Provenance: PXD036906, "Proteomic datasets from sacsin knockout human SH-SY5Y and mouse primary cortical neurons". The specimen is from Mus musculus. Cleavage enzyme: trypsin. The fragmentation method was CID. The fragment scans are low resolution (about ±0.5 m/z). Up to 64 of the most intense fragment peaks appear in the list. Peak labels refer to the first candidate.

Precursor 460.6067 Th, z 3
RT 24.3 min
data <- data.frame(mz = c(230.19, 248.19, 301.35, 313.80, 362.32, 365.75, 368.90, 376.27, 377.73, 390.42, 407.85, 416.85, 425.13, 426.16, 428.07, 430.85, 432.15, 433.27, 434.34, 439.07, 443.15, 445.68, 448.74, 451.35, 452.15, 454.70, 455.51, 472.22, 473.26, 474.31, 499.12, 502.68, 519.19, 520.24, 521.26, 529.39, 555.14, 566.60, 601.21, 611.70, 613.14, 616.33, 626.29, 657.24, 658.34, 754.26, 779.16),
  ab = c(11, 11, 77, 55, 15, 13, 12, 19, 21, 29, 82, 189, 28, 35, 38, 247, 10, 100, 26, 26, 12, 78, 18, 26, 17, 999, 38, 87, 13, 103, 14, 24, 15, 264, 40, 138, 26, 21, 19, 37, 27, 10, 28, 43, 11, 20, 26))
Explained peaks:
433.27: y2 +GK[TMT6plex]
520.24: y3 +S
657.24: y4 +H
377.73: y5²⁺ +P
426.16: y6²⁺ +P
472.22: b2 +[TMT6plex]-LE
529.39: b3 +G
626.29: b4 +P
313.80: b4²⁺
430.85: b6²⁺ +PH
474.31: b7²⁺ +S
502.68: b8²⁺ +G
434.34: y2 iso1
473.26: b2 iso1
521.26: y3 iso1
658.34: y4 iso1
Putative IDs:
- [TMT6plex]-LEGPPHSGK[TMT6plex]	99%
Mods: a TMT 6/10/11-plex tag on the N-terminus and a TMT 6/10/11-plex tag on K9
Chemical formula: C56[13C]8H104N14[15N]2O17
Calculated monoisotopic mass: 1378.7974 Da
Matched intensity: 39%
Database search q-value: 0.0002
Observed mass: 1378.798 Da
Specificity: one end was not made by the enzyme